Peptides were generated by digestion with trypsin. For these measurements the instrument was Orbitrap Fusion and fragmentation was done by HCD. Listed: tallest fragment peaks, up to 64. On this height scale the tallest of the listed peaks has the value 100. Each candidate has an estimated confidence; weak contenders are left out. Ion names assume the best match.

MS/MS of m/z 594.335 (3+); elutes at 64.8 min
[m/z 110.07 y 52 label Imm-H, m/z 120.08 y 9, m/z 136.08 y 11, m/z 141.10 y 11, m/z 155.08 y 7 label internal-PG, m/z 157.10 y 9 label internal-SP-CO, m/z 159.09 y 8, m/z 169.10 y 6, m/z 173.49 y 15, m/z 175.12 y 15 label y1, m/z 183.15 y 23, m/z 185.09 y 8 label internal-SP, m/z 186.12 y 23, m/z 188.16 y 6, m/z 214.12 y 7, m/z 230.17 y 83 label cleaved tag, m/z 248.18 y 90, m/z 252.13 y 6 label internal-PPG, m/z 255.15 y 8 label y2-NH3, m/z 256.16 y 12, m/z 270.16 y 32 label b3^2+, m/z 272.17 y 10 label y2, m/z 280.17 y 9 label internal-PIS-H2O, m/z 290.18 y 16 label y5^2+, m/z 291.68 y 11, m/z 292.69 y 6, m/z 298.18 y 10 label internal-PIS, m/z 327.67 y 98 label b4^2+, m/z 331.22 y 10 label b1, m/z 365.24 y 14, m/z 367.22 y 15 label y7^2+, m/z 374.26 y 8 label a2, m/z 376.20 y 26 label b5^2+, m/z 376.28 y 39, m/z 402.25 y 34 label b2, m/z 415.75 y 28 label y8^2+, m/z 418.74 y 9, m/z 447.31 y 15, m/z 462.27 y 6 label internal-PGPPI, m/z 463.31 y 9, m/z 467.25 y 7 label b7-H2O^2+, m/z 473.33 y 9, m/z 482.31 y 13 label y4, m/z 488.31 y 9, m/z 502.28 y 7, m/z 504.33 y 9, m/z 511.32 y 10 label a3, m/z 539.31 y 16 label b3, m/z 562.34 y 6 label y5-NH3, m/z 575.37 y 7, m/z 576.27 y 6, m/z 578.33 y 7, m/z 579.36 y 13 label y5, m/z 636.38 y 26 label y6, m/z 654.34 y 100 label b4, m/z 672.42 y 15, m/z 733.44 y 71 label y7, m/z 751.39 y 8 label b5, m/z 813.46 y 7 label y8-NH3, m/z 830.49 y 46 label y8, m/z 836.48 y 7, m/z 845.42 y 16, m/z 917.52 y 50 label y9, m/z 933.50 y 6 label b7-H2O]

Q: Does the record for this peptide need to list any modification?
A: Yes. Modification(s): a TMT 6/10/11-plex tag on the N-terminus.

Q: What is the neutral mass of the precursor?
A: Result 1779.983 Da; calc: (m/z − 1.00728) × 3.

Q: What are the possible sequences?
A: {"[TMT6plex]-TAHDPISPPGPPIPR": "99%"}

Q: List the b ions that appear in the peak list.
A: b1, b2, b3, b4 and b5.

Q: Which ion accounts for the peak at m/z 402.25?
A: m/z: 402.25 | Ion: b2 | Description: the first 2 residues (TA), charge 1+

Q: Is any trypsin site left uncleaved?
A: No missed cleavages.